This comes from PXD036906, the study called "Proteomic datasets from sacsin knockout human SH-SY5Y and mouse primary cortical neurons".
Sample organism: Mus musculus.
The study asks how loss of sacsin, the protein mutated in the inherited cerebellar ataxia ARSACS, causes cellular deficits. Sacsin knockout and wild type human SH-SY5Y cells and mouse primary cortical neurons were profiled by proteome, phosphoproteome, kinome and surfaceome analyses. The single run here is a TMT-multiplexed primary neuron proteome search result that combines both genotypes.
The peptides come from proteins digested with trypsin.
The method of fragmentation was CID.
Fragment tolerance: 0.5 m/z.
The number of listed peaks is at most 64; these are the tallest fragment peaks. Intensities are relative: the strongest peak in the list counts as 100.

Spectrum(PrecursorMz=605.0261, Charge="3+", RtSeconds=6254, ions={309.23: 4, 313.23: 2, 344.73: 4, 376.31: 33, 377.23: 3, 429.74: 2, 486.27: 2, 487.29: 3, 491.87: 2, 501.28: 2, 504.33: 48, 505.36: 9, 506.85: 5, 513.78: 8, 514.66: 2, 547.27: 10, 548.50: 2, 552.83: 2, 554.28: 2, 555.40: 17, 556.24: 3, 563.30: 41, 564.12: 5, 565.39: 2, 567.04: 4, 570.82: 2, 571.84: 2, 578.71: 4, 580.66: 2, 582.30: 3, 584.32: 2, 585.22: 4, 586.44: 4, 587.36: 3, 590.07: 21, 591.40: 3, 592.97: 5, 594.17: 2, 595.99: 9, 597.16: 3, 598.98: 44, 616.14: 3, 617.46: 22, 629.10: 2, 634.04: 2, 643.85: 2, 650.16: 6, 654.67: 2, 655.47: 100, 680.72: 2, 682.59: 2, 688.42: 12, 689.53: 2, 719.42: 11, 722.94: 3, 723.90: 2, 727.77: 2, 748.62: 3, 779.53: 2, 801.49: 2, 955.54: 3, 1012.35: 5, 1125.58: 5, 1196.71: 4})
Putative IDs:
  [+229.1629]-VFASTGYGIAIQK[+229.1629], 99%
Modified residues: a TMT 6/10/11-plex tag on the N-terminus and a TMT 6/10/11-plex tag on K13
Chemical formula: C79[13C]8H139N17[15N]2O22
Monoisotopic mass: 1812.0551 Da
Error: +0.7 ppm
Matched intensity: 66%
Bonds covered: 7 of 12
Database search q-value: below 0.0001
Protein match: Glutamate receptor ionotropic, NMDA 2B (Grin2b, Q01097)
Position in protein: 756-768
Peak labels:
  309.23 y3++
  344.73 y4++
  376.31 y1
  377.23 y1 13C
  429.74 y6++
  487.29 y2-NH3
  504.33 y2
  505.36 y2 13C
  506.85 b8++
  547.27 b3
  563.30 b9++
  590.07 b10-H2O++ or y9++
  617.46 y3
  655.47 b11++
  688.42 y4
  689.53 y4 13C
  719.42 b12++
  801.49 y5
  955.54 b7
  1012.35 b8
  1125.58 b9
  1196.71 b10